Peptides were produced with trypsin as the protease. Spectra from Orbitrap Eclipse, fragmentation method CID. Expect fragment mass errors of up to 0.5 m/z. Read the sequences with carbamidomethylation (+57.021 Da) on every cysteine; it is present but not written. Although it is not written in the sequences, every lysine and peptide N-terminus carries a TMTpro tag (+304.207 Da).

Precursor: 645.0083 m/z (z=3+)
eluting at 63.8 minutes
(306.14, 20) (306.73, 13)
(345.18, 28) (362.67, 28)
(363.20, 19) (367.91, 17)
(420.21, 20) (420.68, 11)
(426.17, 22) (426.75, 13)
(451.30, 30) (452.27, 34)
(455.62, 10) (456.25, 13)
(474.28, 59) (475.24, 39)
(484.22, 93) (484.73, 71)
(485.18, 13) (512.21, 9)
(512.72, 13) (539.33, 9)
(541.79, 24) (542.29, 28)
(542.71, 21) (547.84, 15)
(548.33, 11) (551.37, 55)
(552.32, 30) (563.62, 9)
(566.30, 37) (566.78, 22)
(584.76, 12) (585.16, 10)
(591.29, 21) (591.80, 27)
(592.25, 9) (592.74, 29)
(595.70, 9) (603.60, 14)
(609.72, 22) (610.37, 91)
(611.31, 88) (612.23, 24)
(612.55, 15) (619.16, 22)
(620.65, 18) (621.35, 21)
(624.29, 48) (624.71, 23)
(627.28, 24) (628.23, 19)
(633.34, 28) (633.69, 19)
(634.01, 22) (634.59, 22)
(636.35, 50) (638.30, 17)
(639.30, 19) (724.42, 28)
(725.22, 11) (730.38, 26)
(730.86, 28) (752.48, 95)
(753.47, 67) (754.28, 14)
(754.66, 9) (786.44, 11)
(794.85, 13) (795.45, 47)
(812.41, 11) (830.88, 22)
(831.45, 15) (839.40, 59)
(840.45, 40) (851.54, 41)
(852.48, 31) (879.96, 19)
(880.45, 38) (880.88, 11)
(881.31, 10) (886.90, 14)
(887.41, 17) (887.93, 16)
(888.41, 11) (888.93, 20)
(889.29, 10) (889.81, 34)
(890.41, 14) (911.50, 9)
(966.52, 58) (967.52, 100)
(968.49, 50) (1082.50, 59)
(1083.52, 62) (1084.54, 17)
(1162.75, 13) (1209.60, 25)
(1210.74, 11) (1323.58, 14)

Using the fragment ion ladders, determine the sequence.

Since the precursor at m/z 645.0083 has charge 3+, its neutral mass is 1932.003 Da.

In the y series, reading runs from the C-terminus and begins at water plus a proton (19.018):
y 345.18: +326.16 = maybe Y + Y
y 474.28: +129.10 = E
y 611.31: +137.03 = H
y 724.42: +113.11 = L/I
y 839.40: +114.98 = D
y 967.52: +128.12 = a gap that may be Q, or A + G (this step gives no order)
y 1082.50: +114.98 = D
Gap from the last y ion to MH+: 850.51 = a gap that may be K(+304.21) + N, after taking off the terminal +304.21 (this step gives no order)

Reading the b ions from the N-terminus, with a proton (1.007) as the start:
b1 452.27: +451.26 = F with the terminal +304.21
b2 551.37: +99.10 = V
b3 638.30: +86.93 = S
b4 752.48: +114.18 = N
b5 851.54: +99.06 = V
b6 966.52: +114.98 = D
b 1209.60: +243.08 = a gap that may be D + Q, or E + N, or G + W, or R + S (this step gives no order)

These steps get as far as FVSNVD[128.12]DLHE[326.16], leaving the gaps open. Leu and Ile weigh the same, so both are written L.

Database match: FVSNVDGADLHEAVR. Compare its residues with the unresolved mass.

128.12 = GA (calculated 128.059)
326.16 = AVR (calculated 326.207)
Calculated mass 1932.003 Da; observed 1932.003 Da.

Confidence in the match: high
Matched peaks: 345.18 -> y3; 474.28 -> y4; 611.31 -> y5; 724.42 -> y6; 839.40 -> y7; 420.21 -> y7++; 967.52 -> y9; 484.22 -> y9++; 1082.50 -> y10; 541.79 -> y10++; 591.29 -> y11++; 452.27 -> b1; 551.37 -> b2; 638.30 -> b3; 752.48 -> b4; 851.54 -> b5; 966.52 -> b6; 512.21 -> b7++; 547.84 -> b8++; 1209.60 -> b9; 730.86 -> b11++; 794.85 -> b12++; 830.88 -> b13++; 880.45 -> b14++; 610.37 -> a3; 612.23 -> y5 M+1; 725.22 -> y6 M+1; 840.45 -> y7 M+1; 968.49 -> y9 M+1; 1210.74 -> b9 M+1